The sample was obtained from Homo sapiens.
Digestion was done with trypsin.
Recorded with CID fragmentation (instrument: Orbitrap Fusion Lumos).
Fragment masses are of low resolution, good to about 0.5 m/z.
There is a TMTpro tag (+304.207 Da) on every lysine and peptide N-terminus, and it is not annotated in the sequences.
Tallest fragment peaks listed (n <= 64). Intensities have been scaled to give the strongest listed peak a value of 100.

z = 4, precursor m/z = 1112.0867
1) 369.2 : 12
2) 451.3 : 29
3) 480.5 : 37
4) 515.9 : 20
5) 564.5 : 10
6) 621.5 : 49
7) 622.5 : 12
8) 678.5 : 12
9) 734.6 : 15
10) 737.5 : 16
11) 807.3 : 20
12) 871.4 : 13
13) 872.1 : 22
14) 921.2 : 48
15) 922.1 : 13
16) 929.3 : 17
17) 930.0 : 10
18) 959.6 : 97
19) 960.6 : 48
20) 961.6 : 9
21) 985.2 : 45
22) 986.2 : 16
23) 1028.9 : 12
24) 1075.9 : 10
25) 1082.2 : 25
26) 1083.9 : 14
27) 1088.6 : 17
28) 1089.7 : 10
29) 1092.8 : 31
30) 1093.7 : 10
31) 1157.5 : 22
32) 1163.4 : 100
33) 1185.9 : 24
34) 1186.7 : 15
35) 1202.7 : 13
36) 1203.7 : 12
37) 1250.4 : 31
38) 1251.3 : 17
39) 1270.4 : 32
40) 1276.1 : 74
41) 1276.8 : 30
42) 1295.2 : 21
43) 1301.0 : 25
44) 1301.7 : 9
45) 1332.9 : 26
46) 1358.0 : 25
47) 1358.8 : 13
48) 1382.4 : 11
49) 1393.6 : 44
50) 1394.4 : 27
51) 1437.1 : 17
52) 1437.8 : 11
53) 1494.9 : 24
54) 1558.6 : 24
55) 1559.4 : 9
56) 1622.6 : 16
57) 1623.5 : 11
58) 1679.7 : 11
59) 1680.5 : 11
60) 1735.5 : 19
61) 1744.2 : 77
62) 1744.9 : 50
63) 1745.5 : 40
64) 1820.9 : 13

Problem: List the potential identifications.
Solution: {"KPPVPLDWAEVQSQGEETNASDQQNEPQLGLK": 0.99}

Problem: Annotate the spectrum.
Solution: b1++ at 369.2, y1 at 451.3, y6++ at 480.5, b4++ at 515.9, y2 at 564.5, y3 at 621.5, y3 13C at 622.5, b7++ at 678.5, y4 at 734.6, b1 at 737.5, b9++ at 807.3, b10++ at 871.4, b11++ at 921.2, y6 at 959.6, y6 13C at 960.6, b12++ at 985.2, b13++ at 1028.9, y7 at 1088.6, y7 13C at 1089.7, b14++ at 1092.8, b16++ at 1185.9, y8 at 1202.7, y8 13C at 1203.7, b17++ at 1250.4, b18++ at 1301.0, b19++ at 1358.0, b20++ at 1393.6, b21++ at 1437.1, b23++ at 1558.6, b24++ at 1622.6, b25++ at 1679.7, b26++ at 1744.2